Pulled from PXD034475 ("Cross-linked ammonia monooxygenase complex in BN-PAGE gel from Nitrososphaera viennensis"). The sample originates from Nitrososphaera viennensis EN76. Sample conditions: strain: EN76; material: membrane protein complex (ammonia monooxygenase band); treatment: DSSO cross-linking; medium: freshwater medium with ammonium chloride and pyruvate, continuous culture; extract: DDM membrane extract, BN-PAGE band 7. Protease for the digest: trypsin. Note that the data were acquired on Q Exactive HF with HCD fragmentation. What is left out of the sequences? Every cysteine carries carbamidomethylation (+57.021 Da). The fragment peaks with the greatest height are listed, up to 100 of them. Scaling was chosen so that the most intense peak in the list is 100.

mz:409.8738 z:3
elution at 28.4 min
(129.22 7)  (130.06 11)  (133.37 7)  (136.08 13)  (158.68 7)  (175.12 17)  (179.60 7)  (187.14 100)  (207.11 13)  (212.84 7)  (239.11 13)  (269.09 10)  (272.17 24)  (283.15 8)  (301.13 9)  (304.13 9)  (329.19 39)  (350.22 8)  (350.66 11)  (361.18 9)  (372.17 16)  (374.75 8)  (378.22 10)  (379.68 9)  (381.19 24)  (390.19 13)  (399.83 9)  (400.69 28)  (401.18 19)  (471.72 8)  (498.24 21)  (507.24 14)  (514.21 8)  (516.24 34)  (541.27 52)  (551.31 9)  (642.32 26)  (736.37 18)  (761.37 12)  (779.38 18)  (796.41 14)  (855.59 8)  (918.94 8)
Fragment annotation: 136.08 is imm. Y, 175.12 is y1, 187.14 is a2, 239.11 is int(HT), 272.17 is y2, 301.13 is int(YH), 329.19 is y3, 372.17 is int(AYH), 381.19 is y7-H2O++, 390.19 is y7++, 471.72 is y8++, 498.24 is y9-H2O++, 507.24 is y9++, 541.27 is y5, 642.32 is y6, 761.37 is y7-H2O, 779.38 is y7
Sequence: TLAYHTPDGPR
Match confidence: 99%
Modifications: none
Monoisotopic mass: 1226.6044 Da
Precursor error: -3.9 ppm
Backbone bonds with an ion: 8 of 10
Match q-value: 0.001
Protein match: succinate dehydrogenase (sdhA, A0A060HMQ1)
Organism: Nitrososphaera viennensis
Peptide ends: one end was not made by the enzyme
Residues the ladder does not order: T1-L2, P7-D8